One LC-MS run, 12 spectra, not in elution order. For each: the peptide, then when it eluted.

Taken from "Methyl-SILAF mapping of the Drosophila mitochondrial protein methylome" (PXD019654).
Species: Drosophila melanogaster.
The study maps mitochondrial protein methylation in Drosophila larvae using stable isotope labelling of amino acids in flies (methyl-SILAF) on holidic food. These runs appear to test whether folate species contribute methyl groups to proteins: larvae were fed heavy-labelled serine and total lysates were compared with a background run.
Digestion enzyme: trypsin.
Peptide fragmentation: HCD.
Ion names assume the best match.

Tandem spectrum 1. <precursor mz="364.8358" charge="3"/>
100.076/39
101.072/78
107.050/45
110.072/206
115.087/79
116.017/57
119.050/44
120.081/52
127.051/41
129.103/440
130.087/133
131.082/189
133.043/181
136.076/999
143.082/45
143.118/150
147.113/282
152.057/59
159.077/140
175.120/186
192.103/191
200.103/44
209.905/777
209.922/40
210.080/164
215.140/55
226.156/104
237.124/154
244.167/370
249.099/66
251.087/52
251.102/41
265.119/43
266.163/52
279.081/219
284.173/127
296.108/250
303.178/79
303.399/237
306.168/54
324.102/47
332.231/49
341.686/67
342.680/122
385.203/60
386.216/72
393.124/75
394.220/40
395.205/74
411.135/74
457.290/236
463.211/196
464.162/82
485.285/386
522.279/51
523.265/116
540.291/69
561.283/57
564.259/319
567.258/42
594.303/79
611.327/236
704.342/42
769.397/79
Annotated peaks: 101.072 immonium Q, 110.072 immonium H, 129.103 y1-H2O, 130.087 y1-NH3, 133.043 a1, 136.076 immonium Y, 147.113 y1, 266.163 y2-H2O, 284.173 y2, 296.108 a2, 306.168 y5^2+, 324.102 b2, 341.686 y6^2+, 385.203 y7^2+, 393.124 b3-H2O, 394.220 y3-H2O, 395.205 y3-NH3, 411.135 b3, 464.162 b4-H2O, 522.279 y4-H2O, 523.265 y4-NH3, 540.291 y4, 594.303 y5-NH3, 611.327 y5, 769.397 y7
Assignment: C(cam)YSAAQQHK (prob. 99%)
Eluted at 32.7 min

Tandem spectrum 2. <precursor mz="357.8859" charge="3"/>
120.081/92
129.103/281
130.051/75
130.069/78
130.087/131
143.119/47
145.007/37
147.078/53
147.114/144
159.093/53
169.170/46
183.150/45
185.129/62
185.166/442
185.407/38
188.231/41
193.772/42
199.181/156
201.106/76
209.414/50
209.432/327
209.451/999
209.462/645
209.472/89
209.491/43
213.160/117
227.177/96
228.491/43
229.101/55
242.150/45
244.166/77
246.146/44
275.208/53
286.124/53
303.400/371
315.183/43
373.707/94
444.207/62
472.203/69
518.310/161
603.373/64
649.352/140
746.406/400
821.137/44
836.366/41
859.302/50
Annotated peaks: 129.103 y1-H2O, 130.087 y1-NH3, 147.114 y1, 159.093 immonium W, 185.166 a2, 213.160 b2, 275.208 y2, 286.124 int. PMG, 373.707 y6^2+, 472.203 int. PMGW, 518.310 y4, 649.352 y5, 746.406 y6
Assignment: LVLPMGWKK (prob. 99%)
Eluted at 99.6 min

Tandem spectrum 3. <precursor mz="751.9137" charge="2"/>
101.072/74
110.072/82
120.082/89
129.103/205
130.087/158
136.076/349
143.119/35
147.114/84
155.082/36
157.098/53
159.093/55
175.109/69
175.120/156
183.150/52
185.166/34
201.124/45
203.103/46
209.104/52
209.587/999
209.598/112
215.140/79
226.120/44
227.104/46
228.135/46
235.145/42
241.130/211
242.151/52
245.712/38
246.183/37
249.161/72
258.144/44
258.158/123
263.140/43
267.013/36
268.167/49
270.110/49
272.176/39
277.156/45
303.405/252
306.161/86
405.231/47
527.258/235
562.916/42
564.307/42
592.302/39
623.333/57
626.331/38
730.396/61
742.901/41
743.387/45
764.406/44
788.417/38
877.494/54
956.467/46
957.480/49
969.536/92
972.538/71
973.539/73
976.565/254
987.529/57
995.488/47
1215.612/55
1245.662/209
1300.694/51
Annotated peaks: 120.082 immonium F, 175.120 y1, 241.130 b2-NH3, 258.158 b2, 270.110 int. PGD, 527.258 b5, 623.333 y11^2+, 626.331 b6, 742.901 p-H2O^2+, 743.387 p-NH3^2+, 764.406 y6, 877.494 y7, 976.565 y8, 987.529 b9, 1215.612 b11, 1245.662 y11
Assignment: TRPGDVLTFNNIR (prob. 99%)
Eluted at 95.2 min

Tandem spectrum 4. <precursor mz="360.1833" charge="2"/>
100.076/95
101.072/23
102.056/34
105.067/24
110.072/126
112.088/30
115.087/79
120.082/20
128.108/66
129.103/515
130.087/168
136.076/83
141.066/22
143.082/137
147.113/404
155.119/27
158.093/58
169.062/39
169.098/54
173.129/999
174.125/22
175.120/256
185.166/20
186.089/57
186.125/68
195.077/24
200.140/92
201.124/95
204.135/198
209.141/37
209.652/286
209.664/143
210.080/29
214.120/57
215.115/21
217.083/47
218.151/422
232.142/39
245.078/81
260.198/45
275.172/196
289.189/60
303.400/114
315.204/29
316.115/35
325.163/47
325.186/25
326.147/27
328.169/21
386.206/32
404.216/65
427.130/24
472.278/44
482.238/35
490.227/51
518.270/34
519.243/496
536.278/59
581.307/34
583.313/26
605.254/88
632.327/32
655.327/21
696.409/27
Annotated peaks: 102.056 immonium E, 129.103 y1-H2O, 130.087 y1-NH3, 147.113 y1, 173.129 a2, 186.125 y2-H2O, 201.124 b2, 204.135 y2, 217.083 int. DE-CO, 245.078 int. DE, 275.172 y3, 316.115 int. DEA, 386.206 y4-H2O, 404.216 y4, 519.243 y5, 632.327 y6
Assignment: SIDEAGK (prob. 99%)
Eluted at 34.7 min

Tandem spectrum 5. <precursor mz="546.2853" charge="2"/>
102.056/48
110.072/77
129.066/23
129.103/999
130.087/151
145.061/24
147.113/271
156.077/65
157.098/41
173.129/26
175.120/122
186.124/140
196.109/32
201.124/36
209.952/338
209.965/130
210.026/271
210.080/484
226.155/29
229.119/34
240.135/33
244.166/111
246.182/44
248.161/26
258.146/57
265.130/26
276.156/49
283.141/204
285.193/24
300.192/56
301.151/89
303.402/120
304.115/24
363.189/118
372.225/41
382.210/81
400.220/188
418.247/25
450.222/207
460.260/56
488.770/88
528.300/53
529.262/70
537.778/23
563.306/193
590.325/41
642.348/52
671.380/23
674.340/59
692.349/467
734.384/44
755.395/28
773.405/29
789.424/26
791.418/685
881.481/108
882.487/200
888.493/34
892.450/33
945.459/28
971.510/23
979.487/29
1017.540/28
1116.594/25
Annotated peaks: 102.056 immonium E, 129.103 y1-H2O, 130.087 y1-NH3, 145.061 a2, 147.113 y1, 173.129 int. IS-CO, 186.124 int. GK, 201.124 int. IS, 229.119 int. VE, 258.146 y2-H2O, 276.156 y2, 283.141 b3-H2O, 285.193 int. GKV, 301.151 b3, 304.115 int. SSE, 363.189 y3, 372.225 a4, 382.210 b4-H2O, 400.220 b4, 450.222 y4, 460.260 y8^2+, 488.770 y9^2+, 529.262 b5, 563.306 y5, 642.348 b6, 674.340 y6-H2O, 692.349 y6, 773.405 y7-H2O, 791.418 y7, 945.459 b9
Assignment: DGKVEISSEK (prob. 99%)
Eluted at 43.5 min

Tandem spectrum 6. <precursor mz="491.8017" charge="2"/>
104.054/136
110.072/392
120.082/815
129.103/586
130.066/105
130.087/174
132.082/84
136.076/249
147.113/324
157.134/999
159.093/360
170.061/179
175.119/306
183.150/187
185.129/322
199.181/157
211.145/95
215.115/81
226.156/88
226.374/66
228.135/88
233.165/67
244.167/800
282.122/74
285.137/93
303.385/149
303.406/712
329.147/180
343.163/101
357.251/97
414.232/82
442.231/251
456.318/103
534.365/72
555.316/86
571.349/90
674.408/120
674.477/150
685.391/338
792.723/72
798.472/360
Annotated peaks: 129.103 y1-H2O, 130.087 y1-NH3, 147.113 y1, 157.134 a2, 185.129 b2, 226.156 y2-H2O, 244.167 y2, 329.147 int. NDV, 343.163 int. IND, 357.251 y3, 442.231 int. INDV, 456.318 y4, 571.349 y5, 685.391 y6, 798.472 y7
Assignment: ALINDVLPK (prob. 99%)
Eluted at 104.2 min

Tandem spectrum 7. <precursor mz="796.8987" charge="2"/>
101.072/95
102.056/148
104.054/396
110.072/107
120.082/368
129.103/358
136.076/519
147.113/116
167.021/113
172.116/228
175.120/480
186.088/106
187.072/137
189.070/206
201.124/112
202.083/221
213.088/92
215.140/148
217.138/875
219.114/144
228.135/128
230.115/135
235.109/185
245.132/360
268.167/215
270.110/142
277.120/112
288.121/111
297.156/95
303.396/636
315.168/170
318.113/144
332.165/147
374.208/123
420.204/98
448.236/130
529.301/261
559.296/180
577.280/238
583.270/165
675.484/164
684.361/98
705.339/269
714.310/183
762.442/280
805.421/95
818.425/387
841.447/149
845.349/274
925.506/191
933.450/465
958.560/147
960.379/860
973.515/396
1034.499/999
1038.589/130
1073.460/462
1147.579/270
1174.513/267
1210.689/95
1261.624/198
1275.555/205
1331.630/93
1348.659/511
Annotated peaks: 101.072 immonium Q, 102.056 immonium E, 104.054 immonium M, 175.120 y1, 217.138 a2, 245.132 b2, 297.156 int. LSN-H2O, 315.168 int. LSN, 332.165 b3, 448.236 y3, 559.296 b5, 577.280 y4, 705.339 y5, 818.425 y6, 933.450 y7, 1034.499 y8, 1147.579 y9, 1261.624 y10, 1331.630 y11-NH3, 1348.659 y11
Assignment: MLSNLTDLQEC(cam)IR (prob. 99%)
Likely also present: MGETTIDMMYGGMR (2+, m/z 796.84): 189.070 b2, 318.113 b3, 420.204 y4, 583.270 y5, 714.310 y6, 845.349 y7, 960.379 y8, 1073.460 y9, 1174.513 y10, 1275.555 y11
Eluted at 112.4 min

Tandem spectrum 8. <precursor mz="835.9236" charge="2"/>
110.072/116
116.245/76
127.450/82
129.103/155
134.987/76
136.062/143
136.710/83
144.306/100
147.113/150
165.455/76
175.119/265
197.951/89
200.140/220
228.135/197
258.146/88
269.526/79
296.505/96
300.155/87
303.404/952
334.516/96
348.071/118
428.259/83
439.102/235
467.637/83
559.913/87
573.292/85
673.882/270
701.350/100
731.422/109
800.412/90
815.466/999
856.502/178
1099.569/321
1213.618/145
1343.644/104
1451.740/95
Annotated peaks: 110.072 immonium H, 175.119 y1, 200.140 a2, 228.135 b2, 300.155 int. PTT, 573.292 y4, 701.350 y5, 1099.569 y9, 1213.618 y10
Assignment: NITENPTTVQFNHR (prob. 99%)
Eluted at 74.8 min

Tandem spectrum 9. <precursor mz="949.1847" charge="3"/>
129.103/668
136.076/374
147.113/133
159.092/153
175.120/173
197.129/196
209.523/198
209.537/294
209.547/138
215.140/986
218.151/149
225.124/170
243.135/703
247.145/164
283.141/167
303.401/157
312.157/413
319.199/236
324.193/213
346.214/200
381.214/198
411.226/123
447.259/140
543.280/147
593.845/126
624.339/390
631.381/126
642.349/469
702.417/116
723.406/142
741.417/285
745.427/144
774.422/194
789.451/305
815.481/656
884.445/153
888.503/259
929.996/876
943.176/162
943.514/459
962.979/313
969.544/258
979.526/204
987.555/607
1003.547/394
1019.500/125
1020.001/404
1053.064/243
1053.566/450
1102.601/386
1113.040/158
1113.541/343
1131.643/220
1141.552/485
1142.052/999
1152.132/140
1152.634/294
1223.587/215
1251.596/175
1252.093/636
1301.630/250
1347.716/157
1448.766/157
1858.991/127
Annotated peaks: 129.103 y1-H2O, 147.113 y1, 197.129 int. VP, 215.140 a2, 218.151 y2, 225.124 b2-H2O, 243.135 b2, 247.145 int. VF, 312.157 int. PVD, 319.199 y3, 346.214 int. VVF, 411.226 int. VPVD, 447.259 y4, 543.280 b5, 624.339 b6-H2O, 631.381 y6, 642.349 b6, 702.417 y7, 723.406 b7-H2O, 741.417 b7, 774.422 y15^2+, 789.451 y8, 929.996 y18^2+, 943.176 p-H2O^3+, 943.514 p-NH3^3+, 969.544 b9-H2O, 987.555 b9, 1003.547 y10, 1053.064 y20^2+, 1053.566 y20^2+ isotope, 1102.601 y21^2+, 1131.643 y11, 1152.132 y22^2+, 1152.634 y22^2+ isotope, 1347.716 y13, 1448.766 y14, 1858.991 y18
Assignment: ELGDKVVFVPVDVTSEKDVSAALQTAK (prob. 99%)
Eluted at 121.4 min

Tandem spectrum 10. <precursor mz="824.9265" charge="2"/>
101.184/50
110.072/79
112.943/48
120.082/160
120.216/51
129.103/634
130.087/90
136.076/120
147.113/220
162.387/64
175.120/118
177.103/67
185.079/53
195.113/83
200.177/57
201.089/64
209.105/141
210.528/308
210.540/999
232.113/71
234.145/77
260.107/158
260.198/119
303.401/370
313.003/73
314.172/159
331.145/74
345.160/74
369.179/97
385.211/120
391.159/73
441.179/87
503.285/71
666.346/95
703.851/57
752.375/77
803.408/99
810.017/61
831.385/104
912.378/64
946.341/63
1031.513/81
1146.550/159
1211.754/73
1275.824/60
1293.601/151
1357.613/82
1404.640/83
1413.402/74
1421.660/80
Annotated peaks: 110.072 immonium H, 120.082 immonium F, 129.103 y1-H2O, 130.087 y1-NH3, 136.076 immonium Y, 147.113 y1, 200.177 a2, 260.198 y2, 391.159 int. QFD, 503.285 y4, 666.346 y5, 803.408 y6, 1031.513 y8, 1146.550 b9, 1293.601 y10, 1404.640 y11-NH3, 1421.660 y11
Assignment: KVQFDVEHYNELK (prob. 99%)
Eluted at 84.9 min

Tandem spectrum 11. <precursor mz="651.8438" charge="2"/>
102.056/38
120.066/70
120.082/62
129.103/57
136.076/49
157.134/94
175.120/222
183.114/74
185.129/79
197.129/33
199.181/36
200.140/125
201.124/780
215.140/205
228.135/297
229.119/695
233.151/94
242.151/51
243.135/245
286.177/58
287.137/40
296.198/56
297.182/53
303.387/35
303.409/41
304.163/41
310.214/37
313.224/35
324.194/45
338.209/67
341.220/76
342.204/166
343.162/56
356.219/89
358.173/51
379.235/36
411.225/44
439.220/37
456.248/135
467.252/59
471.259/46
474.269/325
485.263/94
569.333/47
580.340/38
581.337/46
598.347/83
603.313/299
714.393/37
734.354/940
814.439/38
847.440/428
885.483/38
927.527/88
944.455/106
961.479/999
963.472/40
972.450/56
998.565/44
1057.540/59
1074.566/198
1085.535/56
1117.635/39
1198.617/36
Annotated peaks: 102.056 immonium E, 175.120 y1, 200.140 int. IN-CO, 201.124 a2, 215.140 int. LE-CO, 228.135 int. IN, 229.119 b2, 243.135 int. LE, 287.137 y2-NH3, 304.163 y2, 324.194 b3-H2O, 341.220 int. LIN, 342.204 b3, 439.220 b4-NH3, 456.248 b4, 474.269 y4, 569.333 b5, 603.313 y5, 734.354 y6, 847.440 y7, 944.455 y8-NH3, 961.479 y8, 1057.540 y9-NH3, 1074.566 y9
Assignment: DLINIMEGLER (prob. 99%)
Eluted at 138.3 min

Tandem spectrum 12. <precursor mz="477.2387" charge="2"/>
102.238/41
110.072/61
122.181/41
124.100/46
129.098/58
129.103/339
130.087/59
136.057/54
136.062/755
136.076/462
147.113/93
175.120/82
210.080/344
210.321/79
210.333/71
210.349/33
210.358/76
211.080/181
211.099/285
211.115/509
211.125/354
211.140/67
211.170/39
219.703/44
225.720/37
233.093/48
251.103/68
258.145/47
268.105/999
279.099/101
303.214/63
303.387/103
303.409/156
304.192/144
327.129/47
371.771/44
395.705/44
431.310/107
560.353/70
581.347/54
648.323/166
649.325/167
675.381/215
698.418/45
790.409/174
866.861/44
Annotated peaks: 136.076 immonium Y, 175.120 y1, 251.103 a2, 279.099 b2, 303.214 y2, 395.705 y6^2+, 431.310 y3, 560.353 y4, 675.381 y5, 790.409 y6
Assignment: YDDEKKR (prob. 99%)
Eluted at 30.0 min